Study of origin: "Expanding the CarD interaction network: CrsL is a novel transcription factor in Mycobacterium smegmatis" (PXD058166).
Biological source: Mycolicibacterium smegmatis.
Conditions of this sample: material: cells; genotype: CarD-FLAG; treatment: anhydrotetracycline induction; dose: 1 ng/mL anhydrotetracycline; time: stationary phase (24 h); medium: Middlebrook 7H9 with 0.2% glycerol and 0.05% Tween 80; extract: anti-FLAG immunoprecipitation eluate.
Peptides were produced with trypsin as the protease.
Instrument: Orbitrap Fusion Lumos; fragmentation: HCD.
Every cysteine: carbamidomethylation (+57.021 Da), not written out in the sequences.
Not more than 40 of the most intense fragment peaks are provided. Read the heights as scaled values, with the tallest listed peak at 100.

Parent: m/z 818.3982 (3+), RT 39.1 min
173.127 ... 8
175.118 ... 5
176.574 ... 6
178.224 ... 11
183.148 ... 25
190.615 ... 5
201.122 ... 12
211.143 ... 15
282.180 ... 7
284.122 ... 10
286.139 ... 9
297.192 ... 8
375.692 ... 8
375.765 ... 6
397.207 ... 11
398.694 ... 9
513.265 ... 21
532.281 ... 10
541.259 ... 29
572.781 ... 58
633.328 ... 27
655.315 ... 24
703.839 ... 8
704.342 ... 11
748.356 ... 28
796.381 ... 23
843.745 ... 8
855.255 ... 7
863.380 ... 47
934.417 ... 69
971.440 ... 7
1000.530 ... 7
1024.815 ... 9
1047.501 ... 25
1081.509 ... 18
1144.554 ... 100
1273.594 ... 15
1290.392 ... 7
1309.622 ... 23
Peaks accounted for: {"y1": 175.118, "y5": 532.281, "y6": 633.328, "y7": 748.356, "y8": 863.380, "y9": 934.417, "y10": 1047.501, "y11": 1144.554, "y11++": 572.781, "y12": 1273.594, "b3": 297.192, "b5": 513.265, "b8": 796.381, "b8++": 398.694, "b11": 1081.509, "b11++": 541.259, "b13": 1309.622, "b13++": 655.315, "b14++": 703.839, "b4-H2O++": 190.615, "PL-CO internal": 183.148, "PL internal": 211.143, "PLA internal": 282.180, "DPA internal": 284.122, "DLG internal": 286.139, "PADL internal": 397.207, "b14++ 13C": 704.342}
Peptide: PAKTDPADLGDVEPLADDTASQAR [firm]
Precursor mass error: +0.4 ppm
Protein: Uncharacterized protein (MSMEI_5730, I7GFU6)
Location: 2-25
Neutral mass: 2452.173 Da
Stretches of unproven order: P1-K3, T4-D5, P6-D8, L9-D11, A20-A23